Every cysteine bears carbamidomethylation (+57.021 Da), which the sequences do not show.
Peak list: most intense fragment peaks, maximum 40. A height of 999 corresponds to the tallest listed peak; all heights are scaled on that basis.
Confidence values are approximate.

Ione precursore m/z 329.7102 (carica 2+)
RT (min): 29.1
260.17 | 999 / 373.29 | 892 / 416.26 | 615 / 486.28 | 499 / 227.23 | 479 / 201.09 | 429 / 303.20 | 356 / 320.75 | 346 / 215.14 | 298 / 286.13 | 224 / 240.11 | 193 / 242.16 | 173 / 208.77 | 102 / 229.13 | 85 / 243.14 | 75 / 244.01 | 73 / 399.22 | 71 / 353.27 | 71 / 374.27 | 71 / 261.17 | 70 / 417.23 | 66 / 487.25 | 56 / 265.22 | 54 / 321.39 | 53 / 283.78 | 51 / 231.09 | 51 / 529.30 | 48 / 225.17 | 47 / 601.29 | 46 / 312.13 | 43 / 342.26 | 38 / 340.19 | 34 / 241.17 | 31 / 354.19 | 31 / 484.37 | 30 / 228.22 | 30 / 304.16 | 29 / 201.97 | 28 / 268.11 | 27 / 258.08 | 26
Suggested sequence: ITALIGA (prob. 70%) or LTALLGA (prob. 10%)
The sequence fits with Ile and with Leu.
Precursor neutral mass: 657.406 Da
Matched peaks (top candidate):
mz,ion
260.17,y3 +IGA
373.29,y4 +L
215.14,b2 +IT
286.13,b3 +A
399.22,b4 +L
242.16,y3-H2O
268.11,b3-H2O
484.37,a5
320.75,prec-H2O++
374.27,y4 M+1

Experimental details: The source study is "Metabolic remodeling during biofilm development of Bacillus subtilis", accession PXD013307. Organism: Bacillus subtilis subsp. subtilis NCIB 3610 = ATCC 6051 = DSM 10. Conditions of this sample: strain: NCIB 3610; material: pellicle biofilm cells; time: 32 h. Digest: trypsin. The data were collected using HCD fragmentation. Fragment masses are of low resolution, good to about 0.5 m/z.